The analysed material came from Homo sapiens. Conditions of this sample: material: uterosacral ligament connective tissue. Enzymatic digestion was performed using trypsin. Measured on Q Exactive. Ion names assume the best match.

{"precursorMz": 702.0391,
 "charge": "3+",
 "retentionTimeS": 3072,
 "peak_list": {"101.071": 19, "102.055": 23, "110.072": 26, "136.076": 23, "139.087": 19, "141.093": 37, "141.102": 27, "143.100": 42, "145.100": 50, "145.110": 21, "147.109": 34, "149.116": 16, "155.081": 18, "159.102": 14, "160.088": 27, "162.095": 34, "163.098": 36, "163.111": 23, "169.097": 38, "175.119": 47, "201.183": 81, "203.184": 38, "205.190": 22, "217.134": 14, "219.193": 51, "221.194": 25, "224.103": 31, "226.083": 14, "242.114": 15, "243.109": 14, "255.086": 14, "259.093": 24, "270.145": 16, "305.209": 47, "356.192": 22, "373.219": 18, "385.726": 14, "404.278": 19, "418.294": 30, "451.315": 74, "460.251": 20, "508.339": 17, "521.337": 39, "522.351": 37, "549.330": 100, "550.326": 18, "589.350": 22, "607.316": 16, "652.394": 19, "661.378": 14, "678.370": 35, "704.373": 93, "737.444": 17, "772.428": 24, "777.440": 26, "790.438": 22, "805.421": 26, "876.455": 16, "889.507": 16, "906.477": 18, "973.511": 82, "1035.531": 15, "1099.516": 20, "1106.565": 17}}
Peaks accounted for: 101.07 imm Q | 175.12 y(1) | 224.10 int. PGS-18 | 242.11 int. PGS | 270.15 int. PAT | 356.19 y(3)-17 | 373.22 y(3) | 460.25 y(4) | 521.34 a(2) | 549.33 b(2) | 607.32 y(5) | 704.37 y(6) | 772.43 b(5)-18 | 790.44 b(5) | 805.42 y(7) | 876.46 y(8) | 889.51 b(6) | 973.51 y(9)
Likeliest peptide: [+304.2054]-PFPGSVNQPATPFSPTR - firm
PTMs: an iTRAQ 8-plex tag on the N-terminus; Monoisotopic mass: 2103.1056 Da; Mass error: -4.8 ppm; Intensity explained: 33%; Taxon: Homo sapiens; Measured neutral mass: 2103.095 Da; Stretches of unproven order: P1-F2, P3-S5, N7-Q8, P15-T16